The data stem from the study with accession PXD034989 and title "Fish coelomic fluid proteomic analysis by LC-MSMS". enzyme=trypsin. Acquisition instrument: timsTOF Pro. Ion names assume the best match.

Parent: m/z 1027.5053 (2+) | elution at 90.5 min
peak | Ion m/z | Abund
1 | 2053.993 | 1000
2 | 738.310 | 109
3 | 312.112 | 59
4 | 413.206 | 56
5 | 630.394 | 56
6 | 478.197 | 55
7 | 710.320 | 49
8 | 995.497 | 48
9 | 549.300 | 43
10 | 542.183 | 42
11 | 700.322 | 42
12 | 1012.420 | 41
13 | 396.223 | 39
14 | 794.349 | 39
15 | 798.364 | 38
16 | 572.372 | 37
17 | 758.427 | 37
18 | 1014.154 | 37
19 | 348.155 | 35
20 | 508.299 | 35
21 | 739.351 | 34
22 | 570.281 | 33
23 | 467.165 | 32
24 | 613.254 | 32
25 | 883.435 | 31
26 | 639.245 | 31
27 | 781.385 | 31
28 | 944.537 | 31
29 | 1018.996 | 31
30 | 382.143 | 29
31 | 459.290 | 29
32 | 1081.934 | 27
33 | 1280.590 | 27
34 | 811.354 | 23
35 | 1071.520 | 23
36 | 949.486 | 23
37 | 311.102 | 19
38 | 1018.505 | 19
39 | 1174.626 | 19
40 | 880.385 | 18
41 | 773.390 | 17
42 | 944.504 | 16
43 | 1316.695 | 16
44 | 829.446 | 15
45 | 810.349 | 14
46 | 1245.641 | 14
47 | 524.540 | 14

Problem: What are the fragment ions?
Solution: 311.102 [b2] | 459.290 [y4] | 467.165 [b4-H2O] | 542.183 [b5] | 572.372 [y5] | 639.245 [b6] | 738.310 [b7] | 758.427 [y7] | 880.385 [b9] | 944.504 [y8] | 995.497 [p-CH4SO 2+] | 1018.505 [p-H2O 2+] | 1018.996 [p-NH3 2+] | 1174.626 [y10] | 1245.641 [y11] | 1316.695 [y12] | 2053.993 [p]

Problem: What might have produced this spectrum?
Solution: YM[Oxidation]SSGPVAAMVWEGLNVVK - 99%

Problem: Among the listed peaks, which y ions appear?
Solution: y4, y5, y7, y8, y10, y11 and y12.

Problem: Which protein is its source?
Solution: Nucleoside diphosphate kinase (LOC113068434, A0A6P6MKJ0, Carassius auratus), residues 68 to 86; the same sequence is also encoded elsewhere (other genes: 5).

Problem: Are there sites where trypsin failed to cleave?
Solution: Missed cleavages: none.

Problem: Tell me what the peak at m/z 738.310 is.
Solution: The peak at m/z 738.310 belongs to b7, i.e. the first 7 residues (YMSSGPV), charge 1+.